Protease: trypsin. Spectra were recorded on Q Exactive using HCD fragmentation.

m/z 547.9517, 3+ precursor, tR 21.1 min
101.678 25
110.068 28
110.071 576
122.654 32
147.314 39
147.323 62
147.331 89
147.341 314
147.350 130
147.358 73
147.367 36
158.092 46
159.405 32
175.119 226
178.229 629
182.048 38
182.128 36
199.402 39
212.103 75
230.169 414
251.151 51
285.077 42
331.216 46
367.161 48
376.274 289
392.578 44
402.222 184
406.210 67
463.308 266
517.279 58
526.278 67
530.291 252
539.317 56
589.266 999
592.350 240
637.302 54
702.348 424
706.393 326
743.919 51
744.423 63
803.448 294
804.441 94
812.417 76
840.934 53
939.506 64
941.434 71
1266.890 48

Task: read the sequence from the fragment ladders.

Precursor record: m/z 547.9517 | charge 3+ | neutral mass 1640.833 Da.

y ladder, starting at 19.018 for water plus a proton, read from the C-terminus:
y1 376.274: +357.256 = K(+229.16)
y2 463.308: +87.034 = S
y3 592.350: +129.042 = E
y4 706.393: +114.043 = N
y5 803.448: +97.055 = P
Subtract the last y ion from the whole peptide (MH+): 838.39 = an unresolved gap

b-ion series, N-terminus onward, starting at 1.007 (a proton):
b(n) 589.266: +588.259 = an unresolved gap
b(n) 702.348: +113.082 = L/I

The complement of y 803.448 lies 137.05 from b 702.348: H

Combined: <gap 588.259>LHPNESK(tmt). These steps give only the mass of each gap. Leu and Ile weigh the same, so both are written L.

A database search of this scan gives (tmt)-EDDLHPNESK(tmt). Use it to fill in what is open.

The gap of 588.259 is (tmt)-EDD, calculated 588.259.
The peptide's calculated mass is 1640.841 Da.

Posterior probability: 90%
Fragment ions: 110.071 (immonium H) | 212.103 (int. PN) | 230.169 (intact tag) | 251.151 (int. LH) | 331.216 (a1) | 376.274 (y1) | 402.222 (y5 2+) | 463.308 (y2) | 589.266 (b3) | 592.350 (y3) | 702.348 (b4) | 706.393 (y4) | 803.448 (y5)